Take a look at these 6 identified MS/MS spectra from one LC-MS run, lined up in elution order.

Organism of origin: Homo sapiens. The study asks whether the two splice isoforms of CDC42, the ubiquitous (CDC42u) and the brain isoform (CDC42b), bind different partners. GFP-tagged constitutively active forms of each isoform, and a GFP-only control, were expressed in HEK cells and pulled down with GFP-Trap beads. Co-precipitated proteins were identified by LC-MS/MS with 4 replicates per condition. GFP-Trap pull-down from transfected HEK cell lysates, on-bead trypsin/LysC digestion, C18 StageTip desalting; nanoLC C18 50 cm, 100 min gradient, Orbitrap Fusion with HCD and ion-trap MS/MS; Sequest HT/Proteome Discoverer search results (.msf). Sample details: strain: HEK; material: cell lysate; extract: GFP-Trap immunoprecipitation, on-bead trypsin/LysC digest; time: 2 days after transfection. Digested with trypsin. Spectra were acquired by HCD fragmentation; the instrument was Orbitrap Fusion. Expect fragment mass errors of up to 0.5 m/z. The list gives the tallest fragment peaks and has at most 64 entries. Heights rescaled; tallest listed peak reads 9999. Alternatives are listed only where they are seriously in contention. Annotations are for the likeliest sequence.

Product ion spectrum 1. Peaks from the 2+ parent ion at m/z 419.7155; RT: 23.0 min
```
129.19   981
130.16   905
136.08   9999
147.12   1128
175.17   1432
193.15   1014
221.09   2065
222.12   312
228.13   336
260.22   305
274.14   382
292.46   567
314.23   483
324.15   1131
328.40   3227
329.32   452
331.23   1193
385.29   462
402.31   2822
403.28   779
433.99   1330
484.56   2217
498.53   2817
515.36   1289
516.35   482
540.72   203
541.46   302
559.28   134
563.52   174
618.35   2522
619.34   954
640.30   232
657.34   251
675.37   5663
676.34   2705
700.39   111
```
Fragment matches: y1 +R 175.17 | y2 +V 274.14 | y3 +G 331.23 | y4 +A 402.31 | y5 +L 515.36 | y6 +C 618.35 | y7 +G 675.37 | b2 +YG 221.09 | b3 +C 324.15 | y3-17 314.23 | y4-17 385.29 | y7-18 657.34 | a2 193.15 | y4 iso1 403.28 | y5 iso1 516.35 | y6 iso1 619.34 | y7 iso1 676.34
Top candidate: YGCLAGVR 90%

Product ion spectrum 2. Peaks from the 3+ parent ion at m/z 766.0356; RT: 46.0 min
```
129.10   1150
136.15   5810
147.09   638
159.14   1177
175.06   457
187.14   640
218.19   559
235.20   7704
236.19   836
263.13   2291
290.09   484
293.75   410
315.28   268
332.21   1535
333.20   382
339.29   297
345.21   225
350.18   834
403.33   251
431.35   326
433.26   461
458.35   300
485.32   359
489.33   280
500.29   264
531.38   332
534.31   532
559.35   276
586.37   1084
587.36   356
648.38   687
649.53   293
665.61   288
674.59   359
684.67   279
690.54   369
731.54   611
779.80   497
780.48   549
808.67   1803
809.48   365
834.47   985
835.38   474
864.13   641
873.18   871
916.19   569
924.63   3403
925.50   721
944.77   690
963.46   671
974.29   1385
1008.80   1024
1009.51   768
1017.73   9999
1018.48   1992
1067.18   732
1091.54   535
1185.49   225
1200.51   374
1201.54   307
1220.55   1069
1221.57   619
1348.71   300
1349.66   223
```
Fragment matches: y1 +K 147.09 | y2 +A 218.19 | y3 +N 332.21 | y4 +T 433.26 | y5 +T 534.31 | y6 +N 648.38 | y7 +W 834.47 | y8 +E 963.46 | y9 +Q 1091.54 | y10 +E 1220.55 | y11 +K 1348.71 | y12^2 +L 731.54 | y14^2 +GP 808.67 | y16^2 +CE 924.63 | y18^2 +SV 1017.73 | b2 +YV 263.13 | b3 +S 350.18 | y1-18 129.10 | a2 235.20 | y15^2 or b15-18^2 873.18 | y17^2 or b17-18^2 974.29 | y18-18^2 or y18-17^2 1008.80 | immonium Y 136.15 | immonium W 159.14 | y6 iso1 649.53 | y10 iso1 1221.57 | y11 iso1 1349.66
Top candidate: YVSVCEGPLKEQEWNTTNAK 90%

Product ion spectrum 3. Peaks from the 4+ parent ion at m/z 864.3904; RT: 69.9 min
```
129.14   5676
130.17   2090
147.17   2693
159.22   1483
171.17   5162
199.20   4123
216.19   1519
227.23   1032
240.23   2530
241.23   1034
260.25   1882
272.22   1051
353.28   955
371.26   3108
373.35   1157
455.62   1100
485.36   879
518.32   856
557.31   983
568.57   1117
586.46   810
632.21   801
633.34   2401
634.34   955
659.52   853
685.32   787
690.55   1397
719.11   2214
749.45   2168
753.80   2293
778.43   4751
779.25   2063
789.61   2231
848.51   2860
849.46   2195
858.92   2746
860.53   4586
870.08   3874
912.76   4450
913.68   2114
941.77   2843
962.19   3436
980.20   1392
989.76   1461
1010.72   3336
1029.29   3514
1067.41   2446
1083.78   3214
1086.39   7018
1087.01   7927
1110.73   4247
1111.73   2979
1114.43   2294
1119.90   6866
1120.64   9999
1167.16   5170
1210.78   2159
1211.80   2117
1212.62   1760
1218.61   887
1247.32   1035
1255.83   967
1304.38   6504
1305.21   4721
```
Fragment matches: y1 +K 147.17 | y2 +L 260.25 | y3 +L 373.35 | y6 +TSE 690.55 | y7 +V 789.61 | y10^2 +DKC 568.57 | y13^2 +GED 719.11 | y17^2 962.19 | y19^2 +DQ 1083.78 | y22^2 +SWA 1255.83 | y23^2 +P 1304.38 | y23^3 870.08 | y25^3 +SK 941.77 | y26^3 +D 980.20 | y28^3 +DF 1067.41 | y29^3 +G 1086.39 | y30^3 +T 1119.90 | b2 +PT 199.20 | b4 +GD 371.26 | b5 +F 518.32 | b6 +D 633.34 | b8 +SK 848.51 | b11 +PSW 1218.61 | y1-18 129.14 | y4-17 485.36 | b4-18 353.28 | a2 171.17 | y16^2 or y24^3 912.76 | immonium W 159.22 | b6 iso1 634.34
Top candidate: PTGDFDSKPSWADQVEEEGEDDKCVTSELLK 90%

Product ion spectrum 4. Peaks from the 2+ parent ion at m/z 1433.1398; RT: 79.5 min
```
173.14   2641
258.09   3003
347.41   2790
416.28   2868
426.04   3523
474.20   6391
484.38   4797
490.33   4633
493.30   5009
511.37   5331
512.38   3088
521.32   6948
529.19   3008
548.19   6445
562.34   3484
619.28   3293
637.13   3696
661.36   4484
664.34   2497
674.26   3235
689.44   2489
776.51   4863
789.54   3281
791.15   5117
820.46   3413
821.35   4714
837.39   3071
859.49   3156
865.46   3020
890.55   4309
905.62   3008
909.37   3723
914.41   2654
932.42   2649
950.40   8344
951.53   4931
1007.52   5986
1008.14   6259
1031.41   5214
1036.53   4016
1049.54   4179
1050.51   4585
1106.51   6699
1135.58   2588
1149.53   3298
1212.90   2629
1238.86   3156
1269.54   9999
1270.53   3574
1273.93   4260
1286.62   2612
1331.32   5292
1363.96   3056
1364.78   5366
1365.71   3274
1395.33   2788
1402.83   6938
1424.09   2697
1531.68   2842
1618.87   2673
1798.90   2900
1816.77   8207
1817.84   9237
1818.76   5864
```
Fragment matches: y5 548.19 | y6 +I 661.36 | y7 +D 776.51 | y8 +N 890.55 | y10 +SE 1106.51 | y11 +Y 1269.54 | y13 +MM 1531.68 | y14 +S 1618.87 | y16 +PT 1816.77 | y16^2 909.37 | b6 529.19 | b8 +YE 821.35 | b9 +E 950.40 | b10 +V 1049.54 | y16-18 1798.90 | b7-18 674.26 | b9-18 932.42 | b10-18 1031.41 | a7 664.34 | precursor-18^2 1424.09 | b9 iso1 951.53 | y11 iso1 1270.53 | y16 iso1 1817.84
Top candidate: LAEGSAYEEVPTSMMYSENDISNSIK 99%

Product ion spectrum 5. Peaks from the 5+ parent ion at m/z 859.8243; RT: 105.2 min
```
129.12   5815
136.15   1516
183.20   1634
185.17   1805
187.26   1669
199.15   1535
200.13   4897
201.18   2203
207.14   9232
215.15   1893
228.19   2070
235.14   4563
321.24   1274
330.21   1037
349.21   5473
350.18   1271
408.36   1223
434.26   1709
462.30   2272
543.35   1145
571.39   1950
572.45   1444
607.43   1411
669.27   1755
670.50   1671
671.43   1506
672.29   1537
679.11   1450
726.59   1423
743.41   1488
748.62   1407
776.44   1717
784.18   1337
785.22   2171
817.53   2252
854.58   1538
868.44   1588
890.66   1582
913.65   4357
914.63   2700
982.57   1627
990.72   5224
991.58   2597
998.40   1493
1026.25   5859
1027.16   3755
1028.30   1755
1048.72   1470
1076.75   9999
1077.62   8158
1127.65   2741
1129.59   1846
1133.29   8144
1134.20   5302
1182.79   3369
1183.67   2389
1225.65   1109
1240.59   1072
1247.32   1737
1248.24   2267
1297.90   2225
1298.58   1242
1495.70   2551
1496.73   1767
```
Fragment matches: y3 +SSK 321.24 | y4 +S 408.36 | y5 +Y 571.39 | y7 +FV 817.53 | y13 1495.70 | y13^2 748.62 | y15^2 +FH 890.66 | y17^2 +AE 990.72 | y18^2 +A 1026.25 | y19^2 +T 1076.75 | y20^2 +I 1133.29 | y21^2 +V 1182.79 | y22^2 +E 1247.32 | y23^2 +T 1297.90 | b2 +SF 235.14 | b3 +N 349.21 | b4 +I 462.30 | y1-18 129.12 | a2 207.14 | a4 434.26 | b5-18 or b10^2 543.35 | immonium Y 136.15 | b3 iso1 350.18 | y13 iso1 1496.73
Top candidate: SFNIVDIKPANMEELTEVITAAEFHPHQCNVFVYSSSK 90%

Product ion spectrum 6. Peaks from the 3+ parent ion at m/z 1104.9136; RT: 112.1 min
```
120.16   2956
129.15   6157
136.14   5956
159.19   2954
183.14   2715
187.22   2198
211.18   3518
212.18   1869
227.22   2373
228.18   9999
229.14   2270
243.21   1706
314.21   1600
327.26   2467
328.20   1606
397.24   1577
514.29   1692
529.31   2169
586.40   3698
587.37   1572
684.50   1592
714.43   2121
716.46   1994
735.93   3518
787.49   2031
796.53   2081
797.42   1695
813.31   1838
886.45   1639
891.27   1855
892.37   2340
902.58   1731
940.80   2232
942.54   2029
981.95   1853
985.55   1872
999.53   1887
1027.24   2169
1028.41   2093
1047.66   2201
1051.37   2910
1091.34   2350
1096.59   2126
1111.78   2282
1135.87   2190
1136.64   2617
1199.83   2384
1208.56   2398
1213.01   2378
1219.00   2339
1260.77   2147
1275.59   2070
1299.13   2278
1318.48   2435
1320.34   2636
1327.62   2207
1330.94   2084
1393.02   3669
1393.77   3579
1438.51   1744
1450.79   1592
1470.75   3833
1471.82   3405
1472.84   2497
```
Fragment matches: y14 1470.75 | y14^2 735.93 | y20^2 1051.37 | y27^2 1393.02 | b2 +VQ 228.18 | b3 +V 327.26 | b5 +SD 529.31 | b23^2 1199.83 | y1-18 129.15 | y2-17 243.21 | b2-17 211.18 | b4-17 397.24 | b11-17 1096.59 | immonium F 120.16 | y14 iso1 1471.82
Top candidate: VQVSDPESTVAVAFTPTIPHCSMATLIGLSIK 90%